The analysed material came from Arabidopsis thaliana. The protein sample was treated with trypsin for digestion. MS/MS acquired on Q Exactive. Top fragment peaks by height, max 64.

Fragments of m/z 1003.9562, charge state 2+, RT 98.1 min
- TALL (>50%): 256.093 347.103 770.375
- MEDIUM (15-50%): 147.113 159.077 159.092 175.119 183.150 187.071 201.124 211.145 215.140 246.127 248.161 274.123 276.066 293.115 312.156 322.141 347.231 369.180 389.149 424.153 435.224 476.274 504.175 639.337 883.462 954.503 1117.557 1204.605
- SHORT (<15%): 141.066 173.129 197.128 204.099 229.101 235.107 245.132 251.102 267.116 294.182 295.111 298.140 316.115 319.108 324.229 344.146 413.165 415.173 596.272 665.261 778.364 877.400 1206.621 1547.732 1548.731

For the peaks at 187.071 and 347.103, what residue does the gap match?
Taking the difference yields 160.032, in agreement with cysteine (C) with carbamidomethylation, residue mass 160.031.

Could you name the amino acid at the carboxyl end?
That is lysine (K).

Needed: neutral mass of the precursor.
Subtract 1.00728 from the m/z and multiply the result by 2: 2005.898 Da.

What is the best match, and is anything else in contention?
ADC[+57.0215]LDDLSYAIMYEVTK
Confidence: firm, 99%

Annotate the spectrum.
147.11 -> y(1) | 159.08 -> a(2) | 173.13 -> int(LS-CO) | 187.07 -> b(2) | 201.12 -> int(LS) | 235.11 -> int(YA) | 245.13 -> int(IM) | 246.13 -> int(C[+57.0215]L-CO) | 248.16 -> y(2) | 251.10 -> int(SY) | 267.12 -> int(MY-CO) | 274.12 -> int(C[+57.0215]L) | 276.07 -> int(DC[+57.0215]) | 293.12 -> int(YE) | 295.11 -> int(MY) | 319.11 -> a(3) | 322.14 -> int(SYA) | 344.15 -> int(LDD) | 347.10 -> b(3) | 347.23 -> y(3) | 389.15 -> int(DC[+57.0215]L) | 424.15 -> int(MYE) | 435.22 -> int(LSYA) | 476.27 -> y(4) | 504.18 -> int(DC[+57.0215]LD) | 639.34 -> y(5) | 770.38 -> y(6) | 883.46 -> y(7) | 954.50 -> y(8) | 1117.56 -> y(9) | 1204.61 -> y(10) | 1547.73 -> y(13) | 1548.73 -> y(13) isotope